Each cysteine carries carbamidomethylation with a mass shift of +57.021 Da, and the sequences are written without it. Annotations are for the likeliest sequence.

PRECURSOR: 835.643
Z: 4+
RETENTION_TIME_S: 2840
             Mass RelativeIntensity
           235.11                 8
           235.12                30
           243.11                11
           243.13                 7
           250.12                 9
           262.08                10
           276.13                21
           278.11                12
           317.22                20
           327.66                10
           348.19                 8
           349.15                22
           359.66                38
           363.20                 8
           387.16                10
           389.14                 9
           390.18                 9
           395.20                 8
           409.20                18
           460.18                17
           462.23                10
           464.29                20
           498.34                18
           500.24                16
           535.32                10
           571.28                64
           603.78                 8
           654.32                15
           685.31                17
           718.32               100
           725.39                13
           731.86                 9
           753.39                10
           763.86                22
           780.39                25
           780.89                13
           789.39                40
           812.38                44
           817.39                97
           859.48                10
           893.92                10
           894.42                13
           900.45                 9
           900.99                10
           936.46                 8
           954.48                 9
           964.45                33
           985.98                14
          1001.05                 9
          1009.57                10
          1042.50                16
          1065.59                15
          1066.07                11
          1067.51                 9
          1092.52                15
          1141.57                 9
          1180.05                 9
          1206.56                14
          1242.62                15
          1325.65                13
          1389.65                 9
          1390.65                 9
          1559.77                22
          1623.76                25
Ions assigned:
mz,ion
317.22,y3
464.29,y4
535.32,y5
1042.50,y9
1141.57,y10
1242.62,y11
1389.65,y12
763.86,y13 2+
1623.76,y14
812.38,y14 2+
893.92,y15 2+
985.98,y17 2+
1067.51,y18 2+
387.16,b3
500.24,b4
571.28,b5
718.32,b6
359.66,b6 2+
817.39,b7
409.20,b7 2+
964.45,b8
1092.52,b9
1206.56,b10
603.78,b10 2+
685.31,b11 2+
1325.65,y12-CH4SO
731.86,y13-CH4SO 2+
1559.77,y14-CH4SO
1180.05,y20-NH3 2+
654.32,b6-CH4SO
753.39,b7-CH4SO
900.45,b8-CH4SO
789.39,a7
936.46,a8
235.11,YA internal
235.12,PH internal
243.11,QN internal
250.12,NY-CO internal
276.13,FQ internal
278.11,NY internal
348.19,YAL internal
349.15,NYA internal
390.18,FQN internal
462.23,NYAL internal
894.42,y15 2+ isotope
1390.65,y12 isotope
Peptide candidates:
- DRDIAM[+15.9949]VFQNYALYPHM[+15.9949]TVFDNMAFGLK (prob. 99%)
Chemical formula: C151H223N37O43S3; Calculated mass: 3338.5563 Da; Protein: Maltodextrin import ATP-binding protein MsmX (msmX, L7VTH6); Location: 75-102; Species: Thermoclostridium stercorarium

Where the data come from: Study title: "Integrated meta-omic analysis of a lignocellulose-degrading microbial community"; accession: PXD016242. A cellulose-degrading, methane-producing microbial consortium (SEM1b) enriched from a biogas reactor was grown on spruce cellulose and sampled over its life cycle at eight time points in triplicate flasks. Metaproteomics, with metatranscriptomics and metabolomics, was used to estimate absolute protein and RNA levels and protein-to-RNA ratios per population over time. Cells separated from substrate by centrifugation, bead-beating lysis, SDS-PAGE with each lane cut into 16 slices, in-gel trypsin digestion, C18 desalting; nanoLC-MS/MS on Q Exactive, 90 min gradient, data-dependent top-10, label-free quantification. Recorded for this sample: organism: SEM1b microbial consortium (Ruminiclostridium thermocellum, Coprothermobacter proteolyticus, Methanothermobacter thermautotrophicus and others); material: cells from culture; medium: spruce cellulose medium; time: 18 h. Protease: trypsin. Spectra from Q Exactive, fragmentation method HCD.